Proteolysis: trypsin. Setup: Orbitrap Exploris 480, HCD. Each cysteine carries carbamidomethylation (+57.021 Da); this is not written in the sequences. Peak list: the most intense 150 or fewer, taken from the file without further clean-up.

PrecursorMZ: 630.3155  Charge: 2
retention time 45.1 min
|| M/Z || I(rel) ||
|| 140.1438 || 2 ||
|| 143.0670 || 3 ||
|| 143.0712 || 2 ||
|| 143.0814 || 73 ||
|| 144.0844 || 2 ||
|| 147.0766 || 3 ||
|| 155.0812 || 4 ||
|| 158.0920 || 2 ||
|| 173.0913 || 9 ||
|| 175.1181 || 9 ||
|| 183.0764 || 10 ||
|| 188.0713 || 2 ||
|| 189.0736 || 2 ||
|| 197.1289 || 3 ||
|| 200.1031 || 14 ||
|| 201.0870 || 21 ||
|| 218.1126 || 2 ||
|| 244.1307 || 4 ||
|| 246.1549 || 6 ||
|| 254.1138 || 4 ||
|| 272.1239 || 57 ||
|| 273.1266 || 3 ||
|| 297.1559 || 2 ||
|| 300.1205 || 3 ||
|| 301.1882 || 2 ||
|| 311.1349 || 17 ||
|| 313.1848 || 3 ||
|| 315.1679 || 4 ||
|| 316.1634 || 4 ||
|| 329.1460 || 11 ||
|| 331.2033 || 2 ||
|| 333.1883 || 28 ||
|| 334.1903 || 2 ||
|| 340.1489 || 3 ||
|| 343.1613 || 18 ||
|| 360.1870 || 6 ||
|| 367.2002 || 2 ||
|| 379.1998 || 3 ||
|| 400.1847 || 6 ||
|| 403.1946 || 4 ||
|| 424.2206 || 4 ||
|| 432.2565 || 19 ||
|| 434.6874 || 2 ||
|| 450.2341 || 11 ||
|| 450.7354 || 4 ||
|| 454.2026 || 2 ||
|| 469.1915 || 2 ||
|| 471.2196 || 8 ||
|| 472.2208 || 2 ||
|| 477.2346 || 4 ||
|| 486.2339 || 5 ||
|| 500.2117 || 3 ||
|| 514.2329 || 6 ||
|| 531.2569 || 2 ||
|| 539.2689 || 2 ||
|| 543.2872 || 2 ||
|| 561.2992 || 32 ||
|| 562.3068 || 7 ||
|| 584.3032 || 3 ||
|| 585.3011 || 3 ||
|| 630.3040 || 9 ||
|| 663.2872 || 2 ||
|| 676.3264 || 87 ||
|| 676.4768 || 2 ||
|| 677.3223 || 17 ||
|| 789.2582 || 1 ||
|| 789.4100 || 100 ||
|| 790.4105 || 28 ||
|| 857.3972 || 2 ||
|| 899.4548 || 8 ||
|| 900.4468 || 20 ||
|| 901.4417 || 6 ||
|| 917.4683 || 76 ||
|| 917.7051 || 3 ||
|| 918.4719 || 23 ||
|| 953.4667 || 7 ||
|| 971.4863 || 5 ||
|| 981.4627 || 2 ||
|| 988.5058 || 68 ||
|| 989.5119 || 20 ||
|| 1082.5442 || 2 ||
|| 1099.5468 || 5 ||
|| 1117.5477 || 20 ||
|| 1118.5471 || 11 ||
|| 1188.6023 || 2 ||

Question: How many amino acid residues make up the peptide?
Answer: Residue count: 12.

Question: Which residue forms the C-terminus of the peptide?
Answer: Arginine (R)

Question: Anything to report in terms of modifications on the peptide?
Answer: Nope.

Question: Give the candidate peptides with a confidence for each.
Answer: AAEAQLDEVSAR - 0.99

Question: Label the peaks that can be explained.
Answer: 175.1181 = y1+; 246.1549 = y2+; 333.1883 = y3+; 432.2565 = y4+; 561.2992 = y5+; 676.3264 = y6+; 789.4100 = y7+; 917.4683 = y8+; 988.5058 = y9+; 1117.5477 = y10+; 143.0814 = b2+; 272.1239 = b3+; 343.1613 = b4+; 471.2196 = b5+; 584.3032 = b6+; 158.0920 = y1-NH3+; 316.1634 = y3-NH3+; 543.2872 = y5-H2O+; 899.4548 = y8-H2O+; 900.4468 = y8-NH3+; 450.2341 = y8-H2O++; 971.4863 = y9-NH3+; 1099.5468 = y10-H2O+; 254.1138 = b3-H2O+; 244.1307 = a3+; 315.1679 = a4+; 173.0913 = internal-AE-CO; 183.0764 = internal-AE-H2O; 200.1031 = internal-AQ; 201.0870 = internal-AE; 311.1349 = internal-EAQ-H2O; 313.1848 = internal-AQL; 329.1460 = internal-EAQ; 400.1847 = internal-AEAQ; 144.0844 = b2+ 13C; 273.1266 = b3+ 13C; 334.1903 = y3+ 13C; 450.7354 = y8-H2O++ 13C; 472.2208 = b5+ 13C; 562.3068 = y5+ 13C; 790.4105 = y7+ 13C; 918.4719 = y8+ 13C; 989.5119 = y9+ 13C; 1118.5471 = y10+ 13C

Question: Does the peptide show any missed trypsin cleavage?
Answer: No missed cleavages.

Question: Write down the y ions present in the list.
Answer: y1, y2, y3, y4, y5, y6, y7, y8, y9 and y10.

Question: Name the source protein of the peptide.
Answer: Paramyosin (RvY_15115-1, A0A1D1VXA4, Ramazzottius varieornatus), residues 621 to 632 (other genes whose proteins hold it: 1).